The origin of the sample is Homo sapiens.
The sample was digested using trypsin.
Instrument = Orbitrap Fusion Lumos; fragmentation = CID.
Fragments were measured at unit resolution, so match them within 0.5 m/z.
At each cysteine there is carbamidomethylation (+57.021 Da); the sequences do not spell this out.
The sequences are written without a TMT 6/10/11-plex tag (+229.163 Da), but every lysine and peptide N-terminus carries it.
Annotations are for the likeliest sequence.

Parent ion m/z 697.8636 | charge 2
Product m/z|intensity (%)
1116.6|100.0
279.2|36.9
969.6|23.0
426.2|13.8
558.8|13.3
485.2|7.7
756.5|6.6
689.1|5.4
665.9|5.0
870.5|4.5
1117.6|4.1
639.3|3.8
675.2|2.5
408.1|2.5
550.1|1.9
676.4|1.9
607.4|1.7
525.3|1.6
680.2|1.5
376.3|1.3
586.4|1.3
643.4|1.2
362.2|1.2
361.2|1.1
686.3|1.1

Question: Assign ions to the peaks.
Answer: 279.2 [y2], 426.2 [y3], 525.3 [y4], 639.3 [y5], 586.4 [b4], 643.4 [b5], 756.5 [b6], 870.5 [b7], 969.6 [b8], 1116.6 [b9], 408.1 [y3-H2O], 1117.6 [b9 13C]

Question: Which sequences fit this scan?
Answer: AVDAGLNVM[+15.9949]PY
P(correct): 99%

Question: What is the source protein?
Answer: Cytoplasmic aconitate hydratase (ACO1, P21399), residues 456 to 466.